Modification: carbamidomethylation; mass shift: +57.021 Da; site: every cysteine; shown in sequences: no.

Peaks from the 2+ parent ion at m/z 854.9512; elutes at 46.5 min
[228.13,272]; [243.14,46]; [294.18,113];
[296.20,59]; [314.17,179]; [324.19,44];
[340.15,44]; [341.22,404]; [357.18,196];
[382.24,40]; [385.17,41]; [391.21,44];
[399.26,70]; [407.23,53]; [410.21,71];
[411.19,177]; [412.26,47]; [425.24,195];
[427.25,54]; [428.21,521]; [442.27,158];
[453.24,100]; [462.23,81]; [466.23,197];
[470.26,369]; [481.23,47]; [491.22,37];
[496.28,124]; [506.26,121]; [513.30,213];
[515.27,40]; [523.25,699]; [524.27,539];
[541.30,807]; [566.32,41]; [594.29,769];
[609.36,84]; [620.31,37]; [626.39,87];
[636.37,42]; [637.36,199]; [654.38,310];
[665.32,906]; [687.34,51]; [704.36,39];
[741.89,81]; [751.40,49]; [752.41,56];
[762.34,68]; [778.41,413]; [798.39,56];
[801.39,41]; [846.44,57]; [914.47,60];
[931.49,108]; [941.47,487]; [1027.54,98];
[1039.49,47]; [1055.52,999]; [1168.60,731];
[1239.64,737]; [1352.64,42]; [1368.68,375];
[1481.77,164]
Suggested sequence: LNLEAINYLAAGGDFK
Estimated probability: 98%
Modified residues: none | Elemental formula: C78H121N19O24 | Calculated monoisotopic mass: 1707.8832 Da | Bonds covered: 12 of 15 | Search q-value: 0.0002 | Order not shown by the fragments: L1-N2, G13-D14, F15-K16
Assigned peaks: [(294.18, "y2"), (466.23, "y4"), (523.25, "y5"), (594.29, "y6"), (665.32, "y7"), (778.41, "y8"), (941.47, "y9"), (1055.52, "y10"), (1168.60, "y11"), (1239.64, "y12"), (1368.68, "y13"), (1481.77, "y14"), (228.13, "b2"), (341.22, "b3"), (470.26, "b4"), (541.30, "b5"), (654.38, "b6"), (931.49, "b8"), (462.23, "y9-18(2+)"), (324.19, "b3-17"), (453.24, "b4-17"), (524.27, "b5-17"), (636.37, "b6-18"), (637.36, "b6-17"), (751.40, "b7-17"), (914.47, "b8-17"), (1027.54, "b9-17"), (442.27, "a4"), (513.30, "a5"), (626.39, "a6"), (846.44, "p-17(2+)"), (314.17, "internal LEA"), (357.18, "internal NLE"), (427.25, "internal LEAI"), (428.21, "internal NLEA")]

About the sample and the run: Taxon: Ovis aries. Digestion: trypsin. Instrument = timsTOF Pro.